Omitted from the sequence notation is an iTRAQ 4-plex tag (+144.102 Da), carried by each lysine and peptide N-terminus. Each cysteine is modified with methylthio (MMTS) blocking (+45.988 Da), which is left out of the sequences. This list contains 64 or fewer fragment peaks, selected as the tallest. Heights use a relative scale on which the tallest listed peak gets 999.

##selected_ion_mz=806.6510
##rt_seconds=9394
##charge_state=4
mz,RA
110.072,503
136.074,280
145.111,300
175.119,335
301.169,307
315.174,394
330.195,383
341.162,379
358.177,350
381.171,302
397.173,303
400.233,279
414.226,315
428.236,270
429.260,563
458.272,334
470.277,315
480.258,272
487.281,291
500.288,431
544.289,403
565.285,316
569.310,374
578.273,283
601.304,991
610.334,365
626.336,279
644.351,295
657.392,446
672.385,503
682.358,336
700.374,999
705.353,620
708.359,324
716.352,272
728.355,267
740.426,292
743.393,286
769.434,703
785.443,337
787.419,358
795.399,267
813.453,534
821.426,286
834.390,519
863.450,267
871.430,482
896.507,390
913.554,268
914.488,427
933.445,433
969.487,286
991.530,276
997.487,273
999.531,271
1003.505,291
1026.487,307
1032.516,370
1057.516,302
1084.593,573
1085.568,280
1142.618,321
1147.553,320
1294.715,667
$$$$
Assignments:
145.111 intact tag
175.119 y1
544.289 b4
601.304 b5
682.358 b6-H2O
700.374 b6
813.453 b7
896.507 b8-H2O
933.445 y8-CH4SO
1032.516 y9-CH4SO
1142.618 b10
Shortlist:
1. VGNEGVITVEEGSGLANELDVVEGM[+15.9949]QFDR (confidence 60%)
2. another sequence or form (confidence 40%)

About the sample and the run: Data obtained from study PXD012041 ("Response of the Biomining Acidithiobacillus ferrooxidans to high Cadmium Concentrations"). Organism(s): Acidithiobacillus ferrooxidans ATCC 53993. Cells washed, sonicated; proteins precipitated, reduced (TCEP), alkylated (MMTS), trypsin-digested, iTRAQ 4-plex labelled (114 control, 115 adapted 100 mM CdSO4, 116 75 mM CdSO4 shock), pooled; nanoLC C18 250 min gradient, TripleTOF 5600 IDA. Experimental condition: strain: ATCC 53993; material: cells; itraq mix: control (114), adapted to 100 mM CdSO4 (115), 60 min shock in 75 mM CdSO4 (116). Digestion protease: trypsin. Spectra were acquired on TripleTOF 5600.